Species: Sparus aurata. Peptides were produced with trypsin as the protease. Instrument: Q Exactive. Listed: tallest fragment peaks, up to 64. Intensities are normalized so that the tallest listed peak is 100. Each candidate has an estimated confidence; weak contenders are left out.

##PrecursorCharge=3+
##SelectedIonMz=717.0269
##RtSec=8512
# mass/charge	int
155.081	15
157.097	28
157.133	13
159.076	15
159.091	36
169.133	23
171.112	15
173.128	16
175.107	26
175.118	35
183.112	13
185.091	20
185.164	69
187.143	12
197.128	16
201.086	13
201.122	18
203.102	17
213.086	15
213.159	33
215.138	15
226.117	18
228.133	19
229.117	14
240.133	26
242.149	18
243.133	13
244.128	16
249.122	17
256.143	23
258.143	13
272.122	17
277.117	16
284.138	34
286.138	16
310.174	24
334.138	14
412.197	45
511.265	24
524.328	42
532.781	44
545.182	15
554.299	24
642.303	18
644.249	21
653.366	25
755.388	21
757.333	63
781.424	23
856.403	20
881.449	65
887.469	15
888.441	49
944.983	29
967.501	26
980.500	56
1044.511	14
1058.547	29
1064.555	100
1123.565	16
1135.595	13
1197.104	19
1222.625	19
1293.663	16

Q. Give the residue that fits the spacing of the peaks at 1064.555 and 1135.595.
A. They sit 71.040 apart, and that matches alanine (A) (residue mass 71.037).

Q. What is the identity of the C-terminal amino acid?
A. Residue: lysine (K).

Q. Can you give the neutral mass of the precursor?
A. Using (m/z − 1.00728) × 3, the mass is 2148.059 Da.

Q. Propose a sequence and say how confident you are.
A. IVGGDDAEVASAPWQVMLYK [almost certain]

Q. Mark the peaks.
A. imm W at 159.09; a2 at 185.16; b2 at 213.16; VAS-H2O internal at 240.13; VAS internal at 258.14; y2 at 310.17; PWQ internal at 412.20; PWQV internal at 511.27; y8(2+) at 532.78; y4 at 554.30; PWQVM internal at 642.30; y5 at 653.37; PWQVML internal at 755.39; b8 at 757.33; y6 at 781.42; b9 at 856.40; y7 at 967.50; y8 at 1064.56; y9 at 1135.60; y10 at 1222.63; y11 at 1293.66

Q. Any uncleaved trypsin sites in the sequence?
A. None were missed.